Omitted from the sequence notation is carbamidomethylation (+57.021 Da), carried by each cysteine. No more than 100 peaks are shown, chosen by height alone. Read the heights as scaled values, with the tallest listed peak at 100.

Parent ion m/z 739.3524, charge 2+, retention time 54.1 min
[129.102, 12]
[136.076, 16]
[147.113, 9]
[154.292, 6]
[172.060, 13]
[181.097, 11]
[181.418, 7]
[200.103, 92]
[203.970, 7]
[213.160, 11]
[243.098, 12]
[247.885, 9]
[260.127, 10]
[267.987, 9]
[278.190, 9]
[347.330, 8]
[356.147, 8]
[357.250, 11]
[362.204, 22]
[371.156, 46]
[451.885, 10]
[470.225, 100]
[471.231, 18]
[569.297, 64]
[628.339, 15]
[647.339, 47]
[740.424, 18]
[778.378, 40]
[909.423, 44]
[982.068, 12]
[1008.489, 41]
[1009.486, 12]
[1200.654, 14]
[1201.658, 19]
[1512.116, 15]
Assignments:
147.113 y1 +K
362.204 y4 +SAG
647.339 y7 +GLD
778.378 y8 +M
909.423 y9 +M
1008.489 y10 +V
172.060 b1 +[Acetyl]-E
243.098 b2 +A
371.156 b3 +Q
470.225 b4 +V
569.297 b5 +V
129.102 y1-H2O
200.103 int(AQ)
471.231 b4 isotope
1009.486 y10 isotope
Sequences that fit:
* [Acetyl]-EAQVVMMGLDSAGK (prob. 0.99)
Cleavages seen: 9 of 13; Protein: ADP-ribosylation factor-like protein 11 (ARL11, Q969Q4); Location: 12-25; Measured neutral mass: 1476.690 Da

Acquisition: Sample from Homo sapiens. The fragmentation method was HCD.